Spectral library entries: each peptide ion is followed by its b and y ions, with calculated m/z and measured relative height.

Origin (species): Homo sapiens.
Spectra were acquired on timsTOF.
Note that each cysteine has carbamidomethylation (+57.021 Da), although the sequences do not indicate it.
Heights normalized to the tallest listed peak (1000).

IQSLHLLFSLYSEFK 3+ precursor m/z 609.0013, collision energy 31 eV
510.2558 (455) [y4] 579.3250 (388) [b5] 673.3192 (1000) [y5] 692.4090 (347) [b6] 792.4271 (777) [y13²⁺] 805.4930 (438) [b7]
873.4352 (579) [y7] 1020.5037 (174) [y8] 1133.5878 (455) [y9]

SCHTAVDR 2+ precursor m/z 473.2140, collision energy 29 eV
290.1459 (779) [y2] 385.1289 (664) [b3] 389.2143 (558) [y3] 460.2514 (426) [y4] 486.1765 (533) [b4] 561.2991 (1000) [y5]
656.2820 (574) [b6] 698.3580 (918) [y6] 858.3887 (434) [y7]

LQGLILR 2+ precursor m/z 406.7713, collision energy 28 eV
242.1499 (1000) [b2] 288.2030 (417) [y2] 401.2871 (594) [y3] 514.3712 (510) [y4] 571.3926 (604) [y5] 699.4512 (802) [y6]